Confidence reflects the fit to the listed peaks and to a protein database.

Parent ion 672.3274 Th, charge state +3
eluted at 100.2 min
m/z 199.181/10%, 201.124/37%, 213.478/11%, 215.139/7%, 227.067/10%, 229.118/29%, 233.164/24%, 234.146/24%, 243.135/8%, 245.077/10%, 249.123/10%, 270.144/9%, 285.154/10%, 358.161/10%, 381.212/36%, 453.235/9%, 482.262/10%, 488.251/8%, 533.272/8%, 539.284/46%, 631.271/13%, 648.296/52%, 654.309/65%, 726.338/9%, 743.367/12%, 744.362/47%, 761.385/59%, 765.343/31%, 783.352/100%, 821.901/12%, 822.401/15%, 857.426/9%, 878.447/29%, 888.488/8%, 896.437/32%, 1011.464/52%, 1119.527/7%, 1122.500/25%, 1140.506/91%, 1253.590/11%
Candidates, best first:
- LDFTGNLIEDIEDGTFSK isolated at M+1 [0.90]
Mods: none | Backbone bonds with an ion: 12 of 17 | Protein match: Mimecan (OGN, P20774) | Residues: 148-165 | Organism: Homo sapiens | Measured neutral mass: 2013.960 Da (M+1 peak) | Residues whose order the peaks leave open: L1-D2, F3-N6, S17-K18
Fragment matches: 201.12 a2+; 215.14 IE-CO internal; 227.07 ED-H2O internal; 229.12 b2+; 234.15 y2+; 243.14 IE internal; 245.08 ED internal; 249.12 FT internal; 270.14 y5++; 285.15 GNL internal; 358.16 IED internal; 381.21 y3+; 482.26 y4+; 539.28 y5+; 631.27 b6-NH3+; 648.30 b6+; 654.31 y6+; 743.37 b7-H2O+; 744.36 b7-NH3+; 761.39 b7+; 765.34 y7-H2O+; 783.35 y7+; 896.44 y8+; 1011.46 y9+; 1122.50 y10-H2O+; 1140.51 y10+; 1253.59 y11+

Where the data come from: Sample organism: Homo sapiens. Digestion: trypsin. The spectra were recorded with HCD fragmentation.